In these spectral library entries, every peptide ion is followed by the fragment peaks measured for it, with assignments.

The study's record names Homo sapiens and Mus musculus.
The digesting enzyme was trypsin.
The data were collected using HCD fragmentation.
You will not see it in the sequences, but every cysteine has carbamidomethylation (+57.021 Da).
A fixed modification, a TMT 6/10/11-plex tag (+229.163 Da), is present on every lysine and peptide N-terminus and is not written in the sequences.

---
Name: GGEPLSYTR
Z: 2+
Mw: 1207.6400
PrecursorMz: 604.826
ions:
- {productMz: 136.075, h: 362, assignment: "imm(Y)"}
- {productMz: 158.092, h: 173, assignment: "y1-NH3"}
- {productMz: 175.119, h: 896, assignment: "y1"}
- {productMz: 230.170, h: 657, assignment: "cleaved tag"}
- {productMz: 248.180, h: 93}
- {productMz: 259.140, h: 326, assignment: "y2-NH3"}
- {productMz: 276.166, h: 92, assignment: "y2"}
- {productMz: 285.657, h: 115}
- {productMz: 287.191, h: 103, assignment: "b1"}
- {productMz: 288.202, h: 121}
- {productMz: 344.212, h: 123, assignment: "b2"}
- {productMz: 416.261, h: 92}
- {productMz: 422.204, h: 127, assignment: "y3-NH3"}
- {productMz: 431.245, h: 187}
- {productMz: 445.260, h: 368, assignment: "a3"}
- {productMz: 473.255, h: 925, assignment: "b3"}
- {productMz: 560.287, h: 293}
- {productMz: 570.308, h: 163, assignment: "b4"}
- {productMz: 582.815, h: 169}
- {productMz: 595.821, h: 342, assignment: "p-H2O²⁺"}
- {productMz: 655.396, h: 188, assignment: "a5"}
- {productMz: 675.314, h: 546}
- {productMz: 683.392, h: 352, assignment: "b5"}
- {productMz: 692.342, h: 101}
- {productMz: 719.371, h: 113, assignment: "y6-NH3"}
- {productMz: 736.397, h: 617, assignment: "y6"}
- {productMz: 752.412, h: 319, assignment: "b6-H2O"}
- {productMz: 770.422, h: 495, assignment: "b6"}
- {productMz: 777.396, h: 348}
- {productMz: 803.374, h: 108}
- {productMz: 860.429, h: 95}
- {productMz: 905.484, h: 120, assignment: "a7"}
- {productMz: 922.454, h: 107, assignment: "y8"}
- {productMz: 933.485, h: 164, assignment: "b7"}
- {productMz: 947.461, h: 112}
- {productMz: 979.479, h: 222}
- {productMz: 1033.502, h: 94}
- {productMz: 1034.503, h: 247}
- {productMz: 1050.514, h: 365}
- {productMz: 1051.518, h: 999}
Estimated probability: 99%

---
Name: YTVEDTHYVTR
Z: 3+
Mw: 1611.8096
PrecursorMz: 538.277
ions:
- {productMz: 110.070, h: 999, assignment: "imm(H)"}
- {productMz: 120.080, h: 125}
- {productMz: 136.074, h: 164, assignment: "imm(Y)"}
- {productMz: 158.092, h: 100, assignment: "y1-NH3"}
- {productMz: 173.128, h: 98}
- {productMz: 175.117, h: 526, assignment: "y1"}
- {productMz: 176.159, h: 101}
- {productMz: 195.087, h: 120}
- {productMz: 230.168, h: 769, assignment: "cleaved tag"}
- {productMz: 239.111, h: 273, assignment: "int TH"}
- {productMz: 248.178, h: 317}
- {productMz: 259.139, h: 139, assignment: "y2-NH3"}
- {productMz: 276.163, h: 149, assignment: "y2"}
- {productMz: 338.179, h: 548, assignment: "y5²⁺"}
- {productMz: 346.240, h: 106}
- {productMz: 365.233, h: 104, assignment: "a1"}
- {productMz: 375.232, h: 593, assignment: "y3"}
- {productMz: 376.272, h: 363}
- {productMz: 388.702, h: 227, assignment: "y6²⁺"}
- {productMz: 393.228, h: 296, assignment: "b1"}
- {productMz: 494.276, h: 585, assignment: "b2"}
- {productMz: 529.271, h: 111}
- {productMz: 532.265, h: 98, assignment: "p-H2O³⁺"}
- {productMz: 586.339, h: 109}
- {productMz: 593.341, h: 358, assignment: "b3"}
- {productMz: 675.350, h: 440, assignment: "y5"}
- {productMz: 722.387, h: 274, assignment: "b4"}
- {productMz: 727.425, h: 126}
- {productMz: 727.924, h: 314}
- {productMz: 728.419, h: 546}
- {productMz: 776.398, h: 121, assignment: "y6"}
- {productMz: 837.407, h: 965, assignment: "b5"}
- {productMz: 891.418, h: 103, assignment: "y7"}
- {productMz: 893.491, h: 145}
- {productMz: 894.456, h: 195}
- {productMz: 910.464, h: 110, assignment: "a6"}
- {productMz: 918.436, h: 122}
- {productMz: 920.450, h: 291, assignment: "b6-H2O"}
- {productMz: 938.452, h: 435, assignment: "b6"}
- {productMz: 1020.453, h: 147, assignment: "y8"}
Estimated probability: 99%

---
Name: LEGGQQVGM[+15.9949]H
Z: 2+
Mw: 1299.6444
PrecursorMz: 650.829
ions:
- {productMz: 110.071, h: 358, assignment: "imm(H)"}
- {productMz: 149.291, h: 151}
- {productMz: 149.303, h: 104}
- {productMz: 156.076, h: 999, assignment: "y1"}
- {productMz: 175.119, h: 216}
- {productMz: 176.159, h: 104}
- {productMz: 230.170, h: 819, assignment: "cleaved tag"}
- {productMz: 239.114, h: 184, assignment: "y2-CH4SO"}
- {productMz: 248.180, h: 242}
- {productMz: 272.171, h: 313}
- {productMz: 296.136, h: 224, assignment: "y3-CH4SO"}
- {productMz: 303.109, h: 91, assignment: "y2"}
- {productMz: 358.228, h: 300}
- {productMz: 360.132, h: 112, assignment: "y3"}
- {productMz: 376.272, h: 163}
- {productMz: 395.202, h: 93, assignment: "y4-CH4SO"}
- {productMz: 402.216, h: 125}
- {productMz: 420.248, h: 198}
- {productMz: 472.296, h: 186, assignment: "b2"}
- {productMz: 505.304, h: 120}
- {productMz: 529.317, h: 134, assignment: "b3"}
- {productMz: 586.339, h: 171, assignment: "b4"}
- {productMz: 587.373, h: 143}
- {productMz: 618.831, h: 453, assignment: "p-CH4SO²⁺"}
- {productMz: 619.341, h: 222}
- {productMz: 686.402, h: 122, assignment: "a5"}
- {productMz: 714.397, h: 393, assignment: "b5"}
- {productMz: 715.380, h: 91}
- {productMz: 731.418, h: 102}
- {productMz: 773.470, h: 190}
- {productMz: 798.425, h: 103}
- {productMz: 814.458, h: 196, assignment: "a6"}
- {productMz: 842.453, h: 685, assignment: "b6"}
- {productMz: 913.530, h: 127, assignment: "a7"}
- {productMz: 941.515, h: 209, assignment: "b7"}
- {productMz: 998.545, h: 332, assignment: "b8"}
- {productMz: 1081.561, h: 101}
- {productMz: 1143.538, h: 135}
- {productMz: 1145.564, h: 132, assignment: "b9"}
- {productMz: 1146.546, h: 134}
Estimated probability: 99%

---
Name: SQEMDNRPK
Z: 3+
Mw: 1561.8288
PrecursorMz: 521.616
ions:
- {productMz: 110.071, h: 67}
- {productMz: 175.118, h: 63}
- {productMz: 230.169, h: 278, assignment: "cleaved tag"}
- {productMz: 237.166, h: 46, assignment: "y2²⁺"}
- {productMz: 248.180, h: 36}
- {productMz: 254.124, h: 62}
- {productMz: 269.137, h: 37}
- {productMz: 271.151, h: 43, assignment: "int NR"}
- {productMz: 317.201, h: 44, assignment: "b1"}
- {productMz: 363.726, h: 104, assignment: "y4-NH3²⁺"}
- {productMz: 372.239, h: 999, assignment: "y4²⁺"}
- {productMz: 376.274, h: 132, assignment: "y1"}
- {productMz: 399.316, h: 33}
- {productMz: 445.259, h: 74, assignment: "b2"}
- {productMz: 457.769, h: 35}
- {productMz: 473.328, h: 512, assignment: "y2"}
- {productMz: 489.766, h: 117}
- {productMz: 495.272, h: 60, assignment: "y6²⁺"}
- {productMz: 512.780, h: 41}
- {productMz: 530.347, h: 38}
- {productMz: 545.759, h: 79, assignment: "b7²⁺"}
- {productMz: 546.307, h: 36, assignment: "a3"}
- {productMz: 574.302, h: 166, assignment: "b3"}
- {productMz: 585.348, h: 32}
- {productMz: 586.342, h: 66}
- {productMz: 588.356, h: 49}
- {productMz: 589.351, h: 40}
- {productMz: 603.293, h: 53}
- {productMz: 667.341, h: 68}
- {productMz: 694.346, h: 70}
- {productMz: 694.845, h: 70}
- {productMz: 702.856, h: 133}
- {productMz: 703.356, h: 369}
- {productMz: 715.434, h: 47}
- {productMz: 748.383, h: 38}
- {productMz: 820.369, h: 470, assignment: "b5"}
- {productMz: 884.430, h: 31}
- {productMz: 885.437, h: 40}
- {productMz: 951.437, h: 37}
- {productMz: 1248.578, h: 38}
Estimated probability: 99%